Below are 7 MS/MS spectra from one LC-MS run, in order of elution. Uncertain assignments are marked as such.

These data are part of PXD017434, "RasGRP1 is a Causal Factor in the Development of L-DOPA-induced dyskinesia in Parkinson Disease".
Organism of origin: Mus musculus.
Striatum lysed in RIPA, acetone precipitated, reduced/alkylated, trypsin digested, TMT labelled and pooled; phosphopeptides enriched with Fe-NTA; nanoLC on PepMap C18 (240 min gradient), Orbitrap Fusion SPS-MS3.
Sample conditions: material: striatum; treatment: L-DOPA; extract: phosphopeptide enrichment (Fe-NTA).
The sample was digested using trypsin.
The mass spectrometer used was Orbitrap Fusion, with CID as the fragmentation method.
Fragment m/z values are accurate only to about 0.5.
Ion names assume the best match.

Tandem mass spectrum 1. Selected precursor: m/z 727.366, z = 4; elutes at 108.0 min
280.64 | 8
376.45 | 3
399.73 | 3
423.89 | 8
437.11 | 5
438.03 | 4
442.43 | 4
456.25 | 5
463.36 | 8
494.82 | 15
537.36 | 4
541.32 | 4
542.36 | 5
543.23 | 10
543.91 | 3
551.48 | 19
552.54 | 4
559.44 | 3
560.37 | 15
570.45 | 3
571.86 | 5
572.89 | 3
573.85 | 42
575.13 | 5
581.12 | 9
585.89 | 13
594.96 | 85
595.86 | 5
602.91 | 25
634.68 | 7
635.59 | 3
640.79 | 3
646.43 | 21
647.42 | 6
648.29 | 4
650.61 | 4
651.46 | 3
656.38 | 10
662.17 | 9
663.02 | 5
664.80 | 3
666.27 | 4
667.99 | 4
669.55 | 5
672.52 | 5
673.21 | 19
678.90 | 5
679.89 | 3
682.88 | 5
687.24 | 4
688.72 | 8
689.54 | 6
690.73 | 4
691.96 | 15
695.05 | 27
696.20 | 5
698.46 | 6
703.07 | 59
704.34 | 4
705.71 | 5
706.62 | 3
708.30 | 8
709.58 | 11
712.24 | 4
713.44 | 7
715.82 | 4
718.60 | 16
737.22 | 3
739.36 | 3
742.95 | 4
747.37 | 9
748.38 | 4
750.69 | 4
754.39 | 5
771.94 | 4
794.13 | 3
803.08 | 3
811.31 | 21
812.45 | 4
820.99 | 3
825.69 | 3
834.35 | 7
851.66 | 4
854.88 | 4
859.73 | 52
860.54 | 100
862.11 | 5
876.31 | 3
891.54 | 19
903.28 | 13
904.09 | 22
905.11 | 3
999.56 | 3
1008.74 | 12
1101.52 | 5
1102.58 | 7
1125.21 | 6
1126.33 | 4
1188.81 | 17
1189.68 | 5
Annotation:
* 463.36 = y2
* 560.37 = y3
* 280.64 = y3^2
* 1188.81 = y7
* 594.96 = y7^2
* 602.91 = y12^3
* 1008.74 = y14^2
* 691.96 = y15^3
* 646.43 = b4
* 747.37 = b5
* 891.54 = b7
* 494.82 = b8^2
* 551.48 = b9^2
* 542.36 = y3-18
* 585.89 = b10-98^2
* 1125.21 = b18-98^2
* 903.28 = b16-98^2 or y12^2
* 703.07 = parent-98^4
* 748.38 = b5 iso1
* 1189.68 = y7 iso1
Interpretation: (+229.16)-TESVTSGPLS(+79.97)PEGS(+79.97)PSK(+229.16)SPSK(+229.16)
Reliability: low, 60%
Other contenders: (+229.16)-TESVTSGPLSPEGS(+79.97)PS(+79.97)K(+229.16)SPSK(+229.16) (very low, 20%); (+229.16)-TESVTSGPLSPEGS(+79.97)PSK(+229.16)S(+79.97)PSK(+229.16) (very low, 15%)
Protein: Beta-adducin (Add2, Q9QYB8); Protein positions: 683-703; Neutral mass: 2905.435 Da

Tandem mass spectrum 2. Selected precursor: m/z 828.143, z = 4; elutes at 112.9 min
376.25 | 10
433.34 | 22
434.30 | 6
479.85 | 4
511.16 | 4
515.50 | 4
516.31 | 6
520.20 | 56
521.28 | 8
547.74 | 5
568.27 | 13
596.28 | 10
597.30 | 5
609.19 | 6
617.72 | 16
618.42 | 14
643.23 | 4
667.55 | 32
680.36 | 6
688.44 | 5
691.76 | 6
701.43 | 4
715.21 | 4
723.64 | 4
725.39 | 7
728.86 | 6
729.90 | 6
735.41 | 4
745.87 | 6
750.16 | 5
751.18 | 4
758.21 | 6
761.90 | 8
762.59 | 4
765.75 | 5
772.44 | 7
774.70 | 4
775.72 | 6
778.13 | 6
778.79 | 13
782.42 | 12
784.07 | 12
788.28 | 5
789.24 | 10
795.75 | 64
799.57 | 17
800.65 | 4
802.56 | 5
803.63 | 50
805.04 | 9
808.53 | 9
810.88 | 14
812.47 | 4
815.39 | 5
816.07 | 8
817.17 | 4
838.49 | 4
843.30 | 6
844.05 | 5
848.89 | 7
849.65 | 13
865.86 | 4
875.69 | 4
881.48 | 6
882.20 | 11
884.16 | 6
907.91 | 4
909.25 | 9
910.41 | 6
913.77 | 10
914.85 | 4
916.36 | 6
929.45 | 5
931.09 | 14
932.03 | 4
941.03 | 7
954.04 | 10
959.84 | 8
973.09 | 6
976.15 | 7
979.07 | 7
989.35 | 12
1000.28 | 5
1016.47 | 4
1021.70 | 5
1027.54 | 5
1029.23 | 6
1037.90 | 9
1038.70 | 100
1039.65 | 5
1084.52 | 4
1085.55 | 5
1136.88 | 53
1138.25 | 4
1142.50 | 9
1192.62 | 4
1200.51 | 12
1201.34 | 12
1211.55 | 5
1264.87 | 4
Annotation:
* 376.25 = y1
* 433.34 = y2
* 520.20 = y3
* 667.55 = y4
* 782.42 = y5
* 808.53 = y19^3
* 1142.50 = b10
* 1136.88 = b19^2
* 1200.51 = b20^2
* 1211.55 = b11-98
* 989.35 = b17-98^2
* 1038.70 = y7 or b17^2
* 803.63 = parent-98^4
* 434.30 = y2 iso1
* 521.28 = y3 iso1
Interpretation: (+229.16)-TEGDSPAAALS(+79.97)PQM(+15.99)HQEPVQQDFSGK(+229.16)
Reliability: high, 98%
Elemental formula: C132[13C]8H220N35[15N]2O51PS; Monoisotopic mass: 3308.5426 Da; Explained intensity: 39%; Protein: Ankyrin-2 (Ank2, Q8C8R3); Protein positions: 3682-3707; Neutral mass: 3308.543 Da

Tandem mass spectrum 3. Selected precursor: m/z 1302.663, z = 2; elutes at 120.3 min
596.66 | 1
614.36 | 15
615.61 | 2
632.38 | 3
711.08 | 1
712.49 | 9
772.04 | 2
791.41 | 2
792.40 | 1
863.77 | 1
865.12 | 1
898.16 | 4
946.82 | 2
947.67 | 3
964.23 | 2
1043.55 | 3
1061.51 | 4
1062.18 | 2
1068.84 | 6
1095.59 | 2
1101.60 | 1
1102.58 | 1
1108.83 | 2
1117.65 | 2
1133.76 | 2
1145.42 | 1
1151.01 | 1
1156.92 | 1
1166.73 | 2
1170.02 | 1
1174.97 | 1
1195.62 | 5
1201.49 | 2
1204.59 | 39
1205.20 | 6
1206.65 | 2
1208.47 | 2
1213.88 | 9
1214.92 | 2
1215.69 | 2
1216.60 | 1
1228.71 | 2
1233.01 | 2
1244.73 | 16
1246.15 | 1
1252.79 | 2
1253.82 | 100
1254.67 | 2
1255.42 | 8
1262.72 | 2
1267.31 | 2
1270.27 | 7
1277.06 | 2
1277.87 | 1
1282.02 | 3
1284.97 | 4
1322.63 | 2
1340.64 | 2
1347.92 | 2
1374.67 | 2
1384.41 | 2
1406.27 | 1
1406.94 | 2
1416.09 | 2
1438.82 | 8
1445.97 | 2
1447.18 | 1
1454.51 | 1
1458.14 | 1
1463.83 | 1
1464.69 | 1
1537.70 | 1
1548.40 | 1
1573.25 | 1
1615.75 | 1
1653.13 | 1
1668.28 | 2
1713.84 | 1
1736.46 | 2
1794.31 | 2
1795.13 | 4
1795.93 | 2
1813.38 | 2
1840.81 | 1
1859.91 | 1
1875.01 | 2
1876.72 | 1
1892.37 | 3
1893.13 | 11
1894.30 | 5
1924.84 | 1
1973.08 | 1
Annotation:
* 1061.51 = y8
* 1228.71 = y9
* 1438.82 = y11
* 1893.13 = y13
* 712.49 = b4
* 1166.73 = b6
* 1043.55 = y8-18
* 1875.01 = y13-18
* 1095.59 = y16-98^2
* 614.36 = b4-98
* 1068.84 = b6-98
* 1445.97 = b9-98
* 772.04 = b10-98^2
* 1973.08 = b14-98
* 1253.82 = parent-98^2
* 1894.30 = y13 iso1
Interpretation: (+229.16)-SLS(+79.97)DPK(+229.16)PLS(+79.97)PTAEESAK(+229.16)
Reliability: medium, 70%
Other contenders: (+229.16)-S(+79.97)LSDPK(+229.16)PLS(+79.97)PTAEESAK(+229.16) (very low, 30%)
Protein: Protein bassoon (Bsn, O88737); Protein positions: 2858-2874; Neutral mass: 2603.311 Da

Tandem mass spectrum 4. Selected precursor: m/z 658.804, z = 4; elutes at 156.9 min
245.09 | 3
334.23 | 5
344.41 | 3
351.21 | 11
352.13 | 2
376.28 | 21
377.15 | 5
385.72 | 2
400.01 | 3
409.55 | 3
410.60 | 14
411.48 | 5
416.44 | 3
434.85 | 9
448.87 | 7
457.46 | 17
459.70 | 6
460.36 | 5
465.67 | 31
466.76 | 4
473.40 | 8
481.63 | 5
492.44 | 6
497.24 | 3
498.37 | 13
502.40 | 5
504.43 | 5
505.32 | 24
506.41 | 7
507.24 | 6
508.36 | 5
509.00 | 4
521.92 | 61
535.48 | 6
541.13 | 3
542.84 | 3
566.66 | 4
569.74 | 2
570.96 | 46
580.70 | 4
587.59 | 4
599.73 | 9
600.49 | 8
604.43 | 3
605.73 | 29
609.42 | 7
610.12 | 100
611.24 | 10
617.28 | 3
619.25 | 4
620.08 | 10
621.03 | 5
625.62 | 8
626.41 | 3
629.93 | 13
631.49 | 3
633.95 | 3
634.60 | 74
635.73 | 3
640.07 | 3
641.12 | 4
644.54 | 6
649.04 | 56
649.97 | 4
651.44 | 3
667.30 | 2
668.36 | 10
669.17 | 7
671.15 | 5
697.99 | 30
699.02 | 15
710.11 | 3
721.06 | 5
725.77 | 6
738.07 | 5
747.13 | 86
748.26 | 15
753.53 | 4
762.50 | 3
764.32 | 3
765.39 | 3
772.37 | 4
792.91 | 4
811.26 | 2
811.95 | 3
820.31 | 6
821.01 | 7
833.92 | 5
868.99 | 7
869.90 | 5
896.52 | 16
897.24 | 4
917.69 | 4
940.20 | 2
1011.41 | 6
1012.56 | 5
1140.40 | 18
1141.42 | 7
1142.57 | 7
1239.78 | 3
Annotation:
* 376.28 = y1
* 505.32 = y2
* 604.43 = y3
* 351.21 = y4^2
* 434.85 = y5^2
* 649.04 = y9^2
* 747.13 = y11^2
* 868.99 = y13^2
* 668.36 = b4
* 896.52 = b6
* 1011.41 = b7
* 1140.40 = b8
* 599.73 = y9-98^2
* 457.46 = b7-98^2
* 610.12 = b9-18^2
* 620.08 = b10-98^2
* 833.92 = b14-98^2
* 697.99 = y11-98^2 or y10^2
* 634.60 = parent-98^4
* 377.15 = y1 iso1
* 506.41 = y2 iso1
* 1141.42 = b8 iso1
Interpretation: (+229.16)-ASLS(+79.97)PMDEPVPDSES(+79.97)PVEK(+229.16)
Reliability: medium, 70%
Other contenders: (+229.16)-AS(+79.97)LSPMDEPVPDSES(+79.97)PVEK(+229.16) (very low, 25%)
Protein: Microtubule-associated protein 1B (Map1b, P14873); Protein positions: 1370-1388; Neutral mass: 2631.187 Da

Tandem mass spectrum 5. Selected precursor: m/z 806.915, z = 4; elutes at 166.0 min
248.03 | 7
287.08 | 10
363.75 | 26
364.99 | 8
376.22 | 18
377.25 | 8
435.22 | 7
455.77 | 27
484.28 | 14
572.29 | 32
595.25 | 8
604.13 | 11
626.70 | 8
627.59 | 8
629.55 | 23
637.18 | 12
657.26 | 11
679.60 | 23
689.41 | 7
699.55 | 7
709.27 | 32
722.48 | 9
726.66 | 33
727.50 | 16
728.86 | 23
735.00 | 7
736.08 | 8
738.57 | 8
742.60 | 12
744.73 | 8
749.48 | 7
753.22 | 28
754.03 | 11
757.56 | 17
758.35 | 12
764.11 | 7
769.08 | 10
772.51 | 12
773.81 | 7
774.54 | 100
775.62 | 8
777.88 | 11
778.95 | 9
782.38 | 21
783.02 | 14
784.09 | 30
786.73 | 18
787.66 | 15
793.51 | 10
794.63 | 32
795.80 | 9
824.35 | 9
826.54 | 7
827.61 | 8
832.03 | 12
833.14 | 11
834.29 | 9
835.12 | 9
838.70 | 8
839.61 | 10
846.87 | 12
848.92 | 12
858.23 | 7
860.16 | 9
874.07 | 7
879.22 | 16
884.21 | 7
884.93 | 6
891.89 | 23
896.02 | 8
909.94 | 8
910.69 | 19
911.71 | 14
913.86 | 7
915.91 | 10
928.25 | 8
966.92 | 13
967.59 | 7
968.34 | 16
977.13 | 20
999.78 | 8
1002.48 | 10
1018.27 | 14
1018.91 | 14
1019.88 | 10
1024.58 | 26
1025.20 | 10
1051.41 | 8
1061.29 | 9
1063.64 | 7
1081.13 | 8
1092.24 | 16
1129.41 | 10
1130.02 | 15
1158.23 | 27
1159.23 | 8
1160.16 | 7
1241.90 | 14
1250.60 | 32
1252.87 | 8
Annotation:
* 376.22 = y1
* 572.29 = y3
* 629.55 = y4
* 726.66 = y5
* 910.69 = y7
* 967.59 = y8
* 1024.58 = y9
* 742.60 = b12^2
* 977.13 = b17^2
* 1158.23 = b21^2
* 826.54 = b14-18^2
* 1092.24 = b19-18^2
* 287.08 = b1 or y3^2
* 727.50 = y5 iso1
* 911.71 = y7 iso1
Interpretation: (+229.16)-GPRPGSLDY(+79.97)SSGEGLGLTFGGPSPGPVK(+229.16)
Reliability: low, 60%
Other contenders: (+229.16)-GPRPGSLDYSS(+79.97)GEGLGLTFGGPSPGPVK(+229.16) (very low, 20%); (+229.16)-GPRPGSLDYS(+79.97)SGEGLGLTFGGPSPGPVK(+229.16) (very low, 15%); (+229.16)-GPRPGS(+79.97)LDYSSGEGLGLTFGGPSPGPVK(+229.16) (very low, 5%)
Protein: SH3 and multiple ankyrin repeat domains protein 3 (Shank3, Q4ACU6); Protein positions: 990-1017; Neutral mass: 3223.631 Da

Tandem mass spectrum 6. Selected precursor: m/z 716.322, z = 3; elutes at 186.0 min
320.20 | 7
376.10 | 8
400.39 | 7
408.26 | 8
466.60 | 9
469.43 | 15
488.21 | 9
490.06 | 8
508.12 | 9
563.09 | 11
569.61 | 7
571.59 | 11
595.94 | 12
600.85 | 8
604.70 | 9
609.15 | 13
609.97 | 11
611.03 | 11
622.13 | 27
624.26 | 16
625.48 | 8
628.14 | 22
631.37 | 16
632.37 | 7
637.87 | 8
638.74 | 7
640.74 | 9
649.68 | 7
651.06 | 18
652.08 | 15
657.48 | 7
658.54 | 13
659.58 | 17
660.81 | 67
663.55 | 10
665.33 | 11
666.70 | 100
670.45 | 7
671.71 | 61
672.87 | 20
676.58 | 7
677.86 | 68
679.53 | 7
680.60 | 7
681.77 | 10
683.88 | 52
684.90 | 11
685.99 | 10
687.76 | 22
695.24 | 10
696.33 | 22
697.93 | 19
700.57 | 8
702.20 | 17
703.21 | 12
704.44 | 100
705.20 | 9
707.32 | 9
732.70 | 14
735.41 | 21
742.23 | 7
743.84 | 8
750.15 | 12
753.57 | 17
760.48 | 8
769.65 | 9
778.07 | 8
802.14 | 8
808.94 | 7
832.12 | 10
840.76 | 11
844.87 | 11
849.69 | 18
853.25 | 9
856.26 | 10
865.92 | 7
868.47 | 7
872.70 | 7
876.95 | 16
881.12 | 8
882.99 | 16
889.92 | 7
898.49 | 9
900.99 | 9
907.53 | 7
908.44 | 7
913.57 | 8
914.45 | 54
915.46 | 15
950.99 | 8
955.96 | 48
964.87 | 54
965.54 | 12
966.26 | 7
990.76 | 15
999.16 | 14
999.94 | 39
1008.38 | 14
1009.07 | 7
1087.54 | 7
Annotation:
* 320.20 = y3
* 659.58 = y12^2
* 750.15 = b12^2
* 914.45 = b15^2
* 964.87 = b16^2
* 1008.38 = b17^2
* 631.37 = y6-18
* 955.96 = b16-18^2
* 683.88 = parent-98^3
Interpretation: (+229.16)-SATSSS(+79.97)PGS(+79.97)PIHSLETSL
Reliability: very low, 35%
Other contenders: (+229.16)-SATSSSPGS(+79.97)PIHS(+79.97)LETSL (very low, 20%); (+229.16)-SATS(+79.97)SSPGS(+79.97)PIHSLETSL (very low, 5%); (+229.16)-SAT(+79.97)SSSPGS(+79.97)PLHSLETSL (very low, 5%)
Neutral mass: 2145.944 Da

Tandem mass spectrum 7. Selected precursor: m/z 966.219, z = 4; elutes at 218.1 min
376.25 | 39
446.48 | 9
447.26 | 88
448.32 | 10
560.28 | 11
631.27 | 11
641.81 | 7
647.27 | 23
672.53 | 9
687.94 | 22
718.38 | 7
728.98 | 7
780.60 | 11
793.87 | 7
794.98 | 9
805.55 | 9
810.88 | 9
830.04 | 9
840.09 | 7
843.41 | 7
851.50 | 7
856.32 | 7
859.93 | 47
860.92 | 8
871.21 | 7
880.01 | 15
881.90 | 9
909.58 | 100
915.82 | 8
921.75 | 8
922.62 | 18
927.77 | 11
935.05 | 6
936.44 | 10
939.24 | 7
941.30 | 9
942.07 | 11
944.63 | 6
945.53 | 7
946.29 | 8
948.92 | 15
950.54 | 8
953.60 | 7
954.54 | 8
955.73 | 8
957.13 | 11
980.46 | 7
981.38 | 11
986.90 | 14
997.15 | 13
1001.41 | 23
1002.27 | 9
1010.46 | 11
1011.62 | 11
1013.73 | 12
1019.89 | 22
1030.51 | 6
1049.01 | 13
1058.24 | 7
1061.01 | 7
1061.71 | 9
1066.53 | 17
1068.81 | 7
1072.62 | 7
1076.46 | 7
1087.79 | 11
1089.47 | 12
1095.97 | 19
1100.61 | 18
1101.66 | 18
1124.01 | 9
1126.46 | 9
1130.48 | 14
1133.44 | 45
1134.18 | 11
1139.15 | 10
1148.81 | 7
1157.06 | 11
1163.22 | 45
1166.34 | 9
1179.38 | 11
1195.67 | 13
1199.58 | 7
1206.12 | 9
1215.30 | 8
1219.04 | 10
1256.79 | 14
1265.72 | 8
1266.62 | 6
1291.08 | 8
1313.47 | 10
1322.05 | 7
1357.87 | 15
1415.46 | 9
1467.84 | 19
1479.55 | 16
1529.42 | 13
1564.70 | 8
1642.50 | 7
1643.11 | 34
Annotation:
* 376.25 = y1
* 447.26 = y2
* 560.28 = y3
* 647.27 = y4
* 718.38 = y5
* 805.55 = y6
* 1148.81 = y9
* 1072.62 = y19^2
* 1195.67 = y21^2
* 780.60 = b5
* 954.54 = b7
* 859.93 = b13^2
* 909.58 = b14^2
* 1179.38 = b19^2
* 1215.30 = b20^2
* 1265.72 = b21^2
* 1322.05 = b22^2
* 1357.87 = b23^2
* 1415.46 = b24^2
* 1479.55 = b25^2
* 1529.42 = b26^2
* 936.44 = b7-18
* 631.27 = b10-98^2
* 687.94 = b11-98^2
* 810.88 = b13-98^2
* 1001.41 = b16-18^2
* 1166.34 = b20-98^2
* 1206.12 = b20-18^2
* 1130.48 = b19-98^2 or y9-18
* 942.07 = parent-98^4
* 448.32 = y2 iso1
Interpretation: (+229.16)-HLSNVSST(+79.97)GS(+79.97)IDMVDSPQLATLADEVSASLAK(+229.16)
Reliability: very low, 25%
Other contenders: (+229.16)-HLSNVSS(+79.97)TGS(+79.97)IDMVDSPQLATLADEVSASLAK(+229.16) (very low, 20%); (+229.16)-HLSNVS(+79.97)STGS(+79.97)IDMVDSPQLATLADEVSASLAK(+229.16) (very low, 20%); (+229.16)-HLSNVS(+79.97)ST(+79.97)GSIDMVDSPQLATLADEVSASLAK(+229.16) (very low, 10%)
Neutral mass: 3860.847 Da